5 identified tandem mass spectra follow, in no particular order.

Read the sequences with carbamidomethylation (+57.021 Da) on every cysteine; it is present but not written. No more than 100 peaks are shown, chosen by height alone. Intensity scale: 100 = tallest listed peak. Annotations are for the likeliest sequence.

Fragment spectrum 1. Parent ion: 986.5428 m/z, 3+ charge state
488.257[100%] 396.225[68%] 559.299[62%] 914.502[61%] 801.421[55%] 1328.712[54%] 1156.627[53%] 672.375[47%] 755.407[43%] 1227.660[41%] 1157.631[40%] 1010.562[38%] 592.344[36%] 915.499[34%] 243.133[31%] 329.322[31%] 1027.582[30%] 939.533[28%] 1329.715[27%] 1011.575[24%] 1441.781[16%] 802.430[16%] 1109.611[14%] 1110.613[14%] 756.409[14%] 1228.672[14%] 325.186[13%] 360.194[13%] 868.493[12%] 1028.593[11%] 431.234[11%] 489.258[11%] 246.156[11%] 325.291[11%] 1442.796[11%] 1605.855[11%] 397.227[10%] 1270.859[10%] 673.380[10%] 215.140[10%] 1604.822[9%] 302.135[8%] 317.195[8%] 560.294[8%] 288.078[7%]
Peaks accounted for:
y(2) 246.16
y(3) 317.20
y(4) 431.23
y(5) 488.26
y(6) 559.30
y(7) 672.38
y(8) 801.42
y(9) 914.50
y(10) 1027.58
y(11) 1156.63
y(12) 1227.66
y(13) 1328.71
y(14) 1441.78
y(10)-NH3 1010.56
internal-LT 215.14
internal-LE 243.13
internal-TAE 302.14
internal-GAPV 325.19
y(5) isotope 489.26
y(7) isotope 673.38
y(8) isotope 802.43
y(9) isotope 915.50
y(10) isotope 1028.59
y(11) isotope 1157.63
y(12) isotope 1228.67
y(13) isotope 1329.72
y(14) isotope 1442.80
Possible peptides:
1. (+42.01)-VGAGAPVYLAAVLEYLTAEILELAGNAAR: 0.90
Modifications: acetylation on the N-terminus
Chemical formula: C135H217N33O41
Calculated monoisotopic mass: 2956.5910 Da
Bonds covered: 13 of 28

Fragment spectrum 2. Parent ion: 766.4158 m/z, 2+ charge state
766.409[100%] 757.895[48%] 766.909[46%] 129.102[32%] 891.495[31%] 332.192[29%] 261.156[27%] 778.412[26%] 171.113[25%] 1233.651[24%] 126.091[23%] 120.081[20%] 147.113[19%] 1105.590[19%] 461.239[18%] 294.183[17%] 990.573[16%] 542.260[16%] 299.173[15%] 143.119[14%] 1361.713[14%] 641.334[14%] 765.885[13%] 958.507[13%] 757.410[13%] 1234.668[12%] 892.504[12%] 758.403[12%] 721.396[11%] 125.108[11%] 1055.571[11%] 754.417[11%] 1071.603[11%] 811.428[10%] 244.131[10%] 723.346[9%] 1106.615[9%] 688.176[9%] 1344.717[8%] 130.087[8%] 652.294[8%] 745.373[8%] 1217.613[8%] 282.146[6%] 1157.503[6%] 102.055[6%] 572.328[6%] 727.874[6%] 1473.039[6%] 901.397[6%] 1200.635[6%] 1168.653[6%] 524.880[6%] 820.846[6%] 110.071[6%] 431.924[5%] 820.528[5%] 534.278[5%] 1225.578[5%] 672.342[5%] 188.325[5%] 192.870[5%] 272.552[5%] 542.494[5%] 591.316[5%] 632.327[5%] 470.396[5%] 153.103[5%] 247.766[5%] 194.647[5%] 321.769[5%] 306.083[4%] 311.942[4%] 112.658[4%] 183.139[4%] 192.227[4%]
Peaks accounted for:
y(1) 147.11
y(2) 261.16
y(3) 332.19
y(4) 461.24
y(6) 721.40
y(7) 778.41
y(8) 891.50
y(9) 990.57
y(10) 1105.59
y(11) 1233.65
y(12) 1361.71
b(1) 171.11
b(2) 299.17
b(4) 542.26
b(5) 641.33
b(6) 754.42
b(7) 811.43
b(8) 958.51
b(9) 1071.60
b(10) 1200.64
y(1)-H2O 129.10
y(1)-NH3 130.09
y(2)-NH3 244.13
y(12)-H2O(2+) 672.34
b(2)-NH3 282.15
a(1) 143.12
precursor-H2O(2+) 757.41
precursor-NH3(2+) 757.90
precursor(2+) 766.41
Imm-E 102.06
Imm-F 120.08
precursor-NH3(2+) isotope 758.40
precursor(2+) isotope 766.91
y(8) isotope 892.50
Possible peptides:
1. (+42.01)-KQQDVLGFLEANK: 0.90
Modifications: acetylation on the N-terminus
Chemical formula: C68H110N18O22
Calculated monoisotopic mass: 1530.8042 Da
Bonds covered: 12 of 12

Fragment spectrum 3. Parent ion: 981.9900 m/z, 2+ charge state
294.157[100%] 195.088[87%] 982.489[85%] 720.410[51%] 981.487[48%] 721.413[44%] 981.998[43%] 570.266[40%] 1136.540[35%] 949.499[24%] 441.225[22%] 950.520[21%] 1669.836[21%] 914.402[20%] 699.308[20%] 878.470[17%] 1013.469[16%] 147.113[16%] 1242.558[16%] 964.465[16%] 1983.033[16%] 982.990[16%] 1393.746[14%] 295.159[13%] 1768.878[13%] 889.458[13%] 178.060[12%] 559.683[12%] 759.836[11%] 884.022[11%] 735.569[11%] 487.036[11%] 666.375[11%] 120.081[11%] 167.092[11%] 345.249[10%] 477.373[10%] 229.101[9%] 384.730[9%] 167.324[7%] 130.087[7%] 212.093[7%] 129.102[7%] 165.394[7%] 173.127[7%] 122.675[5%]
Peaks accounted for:
y(1) 147.11
y(3) 345.25
y(6) 720.41
y(8) 878.47
y(9) 949.50
b(2) 195.09
b(3) 294.16
b(4) 441.23
b(5) 570.27
b(6) 699.31
b(8) 914.40
b(9) 1013.47
b(12) 1242.56
y(1)-H2O 129.10
y(1)-NH3 130.09
a(2) 167.09
precursor(2+) 981.49
internal-PM 229.10
Imm-F 120.08
b(3) isotope 295.16
y(6) isotope 721.41
Possible peptides:
1. GHVFEESQVAGTPMFVVK as its M+1 isotope: 0.90
Modifications: none
Chemical formula: C89H136N22O26S
Calculated monoisotopic mass: 1960.9717 Da
Bonds covered: 11 of 17

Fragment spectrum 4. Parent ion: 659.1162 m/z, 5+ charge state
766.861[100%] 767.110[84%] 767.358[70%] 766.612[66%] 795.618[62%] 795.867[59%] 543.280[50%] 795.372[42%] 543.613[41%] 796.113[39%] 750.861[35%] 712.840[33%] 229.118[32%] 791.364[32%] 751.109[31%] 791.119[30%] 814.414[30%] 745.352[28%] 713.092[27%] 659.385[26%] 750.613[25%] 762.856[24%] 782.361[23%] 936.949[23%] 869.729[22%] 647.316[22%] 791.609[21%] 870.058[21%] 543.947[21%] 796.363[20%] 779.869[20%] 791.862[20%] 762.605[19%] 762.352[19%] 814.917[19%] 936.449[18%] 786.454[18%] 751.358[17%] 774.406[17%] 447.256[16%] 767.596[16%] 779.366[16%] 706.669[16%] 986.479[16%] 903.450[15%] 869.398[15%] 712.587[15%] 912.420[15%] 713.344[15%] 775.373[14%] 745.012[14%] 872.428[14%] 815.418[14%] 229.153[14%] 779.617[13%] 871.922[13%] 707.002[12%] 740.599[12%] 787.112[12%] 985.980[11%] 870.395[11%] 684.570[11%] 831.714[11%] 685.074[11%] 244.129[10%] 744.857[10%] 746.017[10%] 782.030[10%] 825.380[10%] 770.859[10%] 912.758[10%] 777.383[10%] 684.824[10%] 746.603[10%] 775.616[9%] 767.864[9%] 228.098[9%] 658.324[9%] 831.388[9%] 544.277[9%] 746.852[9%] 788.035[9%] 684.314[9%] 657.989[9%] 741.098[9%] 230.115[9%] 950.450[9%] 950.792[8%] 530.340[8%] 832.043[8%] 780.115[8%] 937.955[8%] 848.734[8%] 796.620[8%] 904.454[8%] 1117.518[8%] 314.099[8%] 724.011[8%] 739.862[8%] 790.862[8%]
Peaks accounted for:
y(4) 530.34
y(6) 774.41
y(7) 903.45
y(12)(2+) 814.41
y(12)(3+) 543.28
y(13)(2+) 871.92
y(14)(2+) 936.45
y(15)(2+) 985.98
y(16)(3+) 706.67
y(17)(3+) 745.01
y(19)(3+) 831.39
y(20)(3+) 869.40
b(2) 229.12
y(12)(3+) isotope 543.61
y(12)(3+) 2nd isotope 543.95
y(12)(3+) 3rd isotope 544.28
y(16)(3+) isotope 707.00
y(17)(3+) isotope 745.35
y(12)(2+) isotope 814.92
y(12)(2+) 2nd isotope 815.42
y(20)(3+) isotope 869.73
y(20)(3+) 2nd isotope 870.06
y(20)(3+) 3rd isotope 870.40
y(13)(2+) isotope 872.43
y(7) isotope 904.45
y(14)(2+) isotope 936.95
y(15)(2+) isotope 986.48
Possible peptides:
1. LDSELKNMQDM(+15.99)VEDYRNKYEDEINKR: 0.85
2. LDSELKNM(+15.99)QDMVEDYRNKYEDEINKR: 0.15
Modifications: oxidation on M11
Chemical formula: C137H219N39O51S2
Calculated monoisotopic mass: 3290.5184 Da
Bonds covered: 12 of 25

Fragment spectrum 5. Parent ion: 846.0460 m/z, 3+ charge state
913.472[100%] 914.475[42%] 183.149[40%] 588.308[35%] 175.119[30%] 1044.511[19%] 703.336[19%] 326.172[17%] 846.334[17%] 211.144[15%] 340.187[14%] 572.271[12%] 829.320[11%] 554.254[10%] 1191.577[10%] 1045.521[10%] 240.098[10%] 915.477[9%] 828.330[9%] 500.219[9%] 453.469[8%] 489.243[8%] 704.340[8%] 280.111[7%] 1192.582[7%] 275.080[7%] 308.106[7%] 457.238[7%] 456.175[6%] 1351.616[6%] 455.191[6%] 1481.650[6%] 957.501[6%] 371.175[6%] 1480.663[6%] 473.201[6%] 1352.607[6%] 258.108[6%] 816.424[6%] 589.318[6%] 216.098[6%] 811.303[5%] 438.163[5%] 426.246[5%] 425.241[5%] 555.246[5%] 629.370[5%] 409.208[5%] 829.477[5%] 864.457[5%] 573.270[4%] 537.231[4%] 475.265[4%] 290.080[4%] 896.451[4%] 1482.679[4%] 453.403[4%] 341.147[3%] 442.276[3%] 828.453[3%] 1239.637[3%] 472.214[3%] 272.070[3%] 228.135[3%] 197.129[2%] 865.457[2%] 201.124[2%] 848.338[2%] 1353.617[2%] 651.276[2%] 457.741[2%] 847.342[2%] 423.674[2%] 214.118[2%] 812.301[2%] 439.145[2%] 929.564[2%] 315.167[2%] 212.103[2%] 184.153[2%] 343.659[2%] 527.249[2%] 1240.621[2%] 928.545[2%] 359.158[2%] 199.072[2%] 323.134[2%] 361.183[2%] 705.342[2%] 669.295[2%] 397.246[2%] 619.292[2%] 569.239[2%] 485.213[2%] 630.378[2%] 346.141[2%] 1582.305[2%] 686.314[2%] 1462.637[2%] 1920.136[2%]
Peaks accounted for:
y(1) 175.12
y(3) 361.18
y(4) 489.24
y(5) 588.31
y(6) 703.34
y(7) 816.42
y(8) 913.47
y(8)(2+) 457.24
y(9) 1044.51
y(10) 1191.58
y(11) 1351.62
y(12) 1480.66
b(2) 258.11
b(3) 359.16
b(4) 473.20
b(5) 572.27
b(6) 686.31
y(4)-NH3 472.21
y(6)-NH3(2+) 343.66
y(8)-NH3 896.45
y(12)-H2O 1462.64
b(2)-H2O 240.10
b(3)-H2O 341.15
b(4)-H2O 455.19
b(4)-NH3 456.18
b(5)-H2O 554.25
b(5)-NH3 555.25
b(6)-NH3 669.30
b(7)-H2O 828.33
b(7)-NH3 829.32
internal-PI-CO 183.15
internal-PI 211.14
internal-NV 214.12
internal-NT 216.10
internal-VQ 228.14
internal-EC-H2O 272.07
internal-NC 275.08
internal-CF-CO 280.11
internal-EC 290.08
internal-CF 308.11
internal-TNV 315.17
internal-PLD 326.17
internal-PIE 340.19
internal-CPI 371.18
internal-PLDV 425.24
internal-CFM 439.15
internal-CPIE 500.22
internal-PI-CO isotope 184.15
y(8)(2+) isotope 457.74
b(5) isotope 573.27
y(6) isotope 704.34
y(6) 2nd isotope 705.34
y(8) isotope 914.48
y(8) 2nd isotope 915.48
y(9) isotope 1045.52
y(10) isotope 1192.58
Possible peptides:
1. (+42.01)-TNTNVNCPIECFMPLDVQADR: 0.99
Modifications: acetylation on the N-terminus
Chemical formula: C105H166N30O37S3
Calculated monoisotopic mass: 2535.1192 Da
Bonds covered: 16 of 20

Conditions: Sample origin: Homo sapiens. The digesting enzyme was trypsin. Peptide fragmentation: HCD.